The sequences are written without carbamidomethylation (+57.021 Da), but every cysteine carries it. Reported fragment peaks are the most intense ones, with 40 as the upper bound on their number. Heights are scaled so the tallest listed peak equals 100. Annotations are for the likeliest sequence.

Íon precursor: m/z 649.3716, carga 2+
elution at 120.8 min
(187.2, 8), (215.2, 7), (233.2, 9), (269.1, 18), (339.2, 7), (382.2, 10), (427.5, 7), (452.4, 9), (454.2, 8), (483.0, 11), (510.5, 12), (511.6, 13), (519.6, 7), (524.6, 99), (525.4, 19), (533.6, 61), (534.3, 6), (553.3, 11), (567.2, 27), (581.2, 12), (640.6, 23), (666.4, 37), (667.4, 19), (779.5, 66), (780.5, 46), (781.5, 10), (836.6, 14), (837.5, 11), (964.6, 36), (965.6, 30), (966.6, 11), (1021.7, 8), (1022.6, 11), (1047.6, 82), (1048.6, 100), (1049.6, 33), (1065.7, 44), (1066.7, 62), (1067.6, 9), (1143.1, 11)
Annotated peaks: y2 +IT at 233.2, b4 at 339.2, b5 +I at 452.4, b6 +D at 567.2, b7 +V at 666.4, b8 +I at 779.5, b9 +G at 836.6, b10 +Q at 964.6, b11 +T at 1065.7, y2-18 at 215.2, b11-18 at 1047.6, b11-17 at 1048.6, prec-18^2 at 640.6, b7+i at 667.4, b11-17+i at 1049.6
Candidate: LPGAIDVIGQTIT
Probability correct: 99%
Close rivals: none close
Mods: none
Chemical formula: C58H100N14O19
Theoretical neutral mass: 1296.7289 Da
Mass error: -0.2 ppm
Matched intensity: 50%
Backbone bonds with an ion: 8 of 12
Protein match: Pre-mRNA 3'-end-processing factor FIP1 (FIP1L1, Q6UN15)
Protein positions: 310-322
Protein's organism: Homo sapiens
Neutral mass: 1296.729 Da
Stretches of unproven order: L1-A4, I12-T13

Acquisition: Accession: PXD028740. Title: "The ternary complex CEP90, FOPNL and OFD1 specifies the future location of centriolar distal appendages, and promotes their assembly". Material from Homo sapiens was analysed. Recorded for this sample: strain: HEK293 Flp-In T-REx; material: centrosome-nucleus complexes; extract: streptavidin pull-down (BioID). Proteolysis was carried out with trypsin. Instrument: Orbitrap Fusion; fragmentation: CID. Fragment tolerance: 0.5 m/z.